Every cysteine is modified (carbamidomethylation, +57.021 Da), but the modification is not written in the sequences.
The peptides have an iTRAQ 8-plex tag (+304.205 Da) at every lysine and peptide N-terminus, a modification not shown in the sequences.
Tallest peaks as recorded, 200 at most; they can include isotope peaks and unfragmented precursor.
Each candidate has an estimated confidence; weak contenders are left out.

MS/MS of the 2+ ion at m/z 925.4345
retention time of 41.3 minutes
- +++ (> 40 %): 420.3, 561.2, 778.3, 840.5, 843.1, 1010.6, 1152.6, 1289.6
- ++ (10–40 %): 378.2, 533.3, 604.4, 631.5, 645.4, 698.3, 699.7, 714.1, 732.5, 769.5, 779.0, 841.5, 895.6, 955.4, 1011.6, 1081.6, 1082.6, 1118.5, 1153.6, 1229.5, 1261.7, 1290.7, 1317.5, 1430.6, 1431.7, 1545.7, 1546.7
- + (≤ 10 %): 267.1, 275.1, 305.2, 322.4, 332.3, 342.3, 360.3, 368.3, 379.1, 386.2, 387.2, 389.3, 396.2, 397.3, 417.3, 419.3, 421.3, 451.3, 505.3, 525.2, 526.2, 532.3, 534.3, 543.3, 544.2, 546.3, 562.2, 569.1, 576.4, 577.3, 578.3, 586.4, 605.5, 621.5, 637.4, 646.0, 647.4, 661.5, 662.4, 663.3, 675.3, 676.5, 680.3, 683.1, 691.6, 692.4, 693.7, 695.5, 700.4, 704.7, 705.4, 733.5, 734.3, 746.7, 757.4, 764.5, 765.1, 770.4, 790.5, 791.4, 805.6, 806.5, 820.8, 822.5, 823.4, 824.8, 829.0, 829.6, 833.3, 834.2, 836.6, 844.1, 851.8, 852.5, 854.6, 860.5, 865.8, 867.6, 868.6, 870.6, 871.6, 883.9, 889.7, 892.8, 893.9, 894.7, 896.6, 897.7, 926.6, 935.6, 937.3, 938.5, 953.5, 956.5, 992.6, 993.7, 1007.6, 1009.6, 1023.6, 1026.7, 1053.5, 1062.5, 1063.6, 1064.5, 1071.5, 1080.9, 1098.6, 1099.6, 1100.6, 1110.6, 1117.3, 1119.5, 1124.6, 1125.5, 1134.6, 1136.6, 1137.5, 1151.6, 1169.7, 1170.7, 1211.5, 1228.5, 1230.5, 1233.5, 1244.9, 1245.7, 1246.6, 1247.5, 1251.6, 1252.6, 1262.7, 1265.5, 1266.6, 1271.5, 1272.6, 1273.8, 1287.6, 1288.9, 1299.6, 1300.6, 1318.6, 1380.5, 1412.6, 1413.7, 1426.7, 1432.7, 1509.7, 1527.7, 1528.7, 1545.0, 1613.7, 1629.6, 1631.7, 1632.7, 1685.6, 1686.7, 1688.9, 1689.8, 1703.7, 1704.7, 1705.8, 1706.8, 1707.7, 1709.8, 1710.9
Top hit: DLAQYDAAHHEEF
How sure: very high
Not ruled out: none found
Modified residues: only the fixed ones; Monoisotopic mass: 1848.8585 Da; Precursor error: -2.2 ppm; Intensity explained: 67%; Protein match: Nucleobindin-1 (Nucb1, Q63083); Neutral mass: 1848.854 Da; Peptide ends: one end was not made by the enzyme
Peak identities:
561.2 y4
698.3 y5
769.5 y6
840.5 y7
955.4 y8
1118.5 y9
1246.6 y10
1317.5 y11
1430.6 y12
420.3 b1
533.3 b2
604.4 b3
732.5 b4
895.6 b5
1010.6 b6
1081.6 b7
1152.6 b8
1289.6 b9
645.4 b9²⁺
1426.7 b10
714.1 b10²⁺
778.3 b11²⁺
843.1 b12²⁺
543.3 y4-H2O
680.3 y5-H2O
822.5 y7-H2O
1100.6 y9-H2O
1228.5 y10-H2O
1229.5 y10-NH3
1299.6 y11-H2O
1412.6 y12-H2O
586.4 b3-H2O
992.6 b6-H2O
1064.5 b7-NH3
1134.6 b8-H2O
576.4 a3
1124.6 a8
1261.7 a9
421.3 b1 iso1
534.3 b2 iso1
544.2 y4-H2O iso1
562.2 y4 iso1
605.5 b3 iso1
733.5 b4 iso1
770.4 y6 iso1
823.4 y7-H2O iso1
841.5 y7 iso1
896.6 b5 iso1
956.5 y8 iso1
1011.6 b6 iso1
1082.6 b7 iso1
1119.5 y9 iso1
1153.6 b8 iso1
1230.5 y10-NH3 iso1
1247.5 y10 iso1
1290.7 b9 iso1
1318.6 y11 iso1
1431.7 y12 iso1

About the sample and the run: The biological source of the sample is Rattus rattus. Experimental condition: material: INS-1E insulinoma cells; strain: INS-1E. Enzyme used for proteolysis: trypsin. Mass spectrometer LTQ Orbitrap Velos, fragmentation CID. Expect fragment mass errors of up to 0.5 m/z.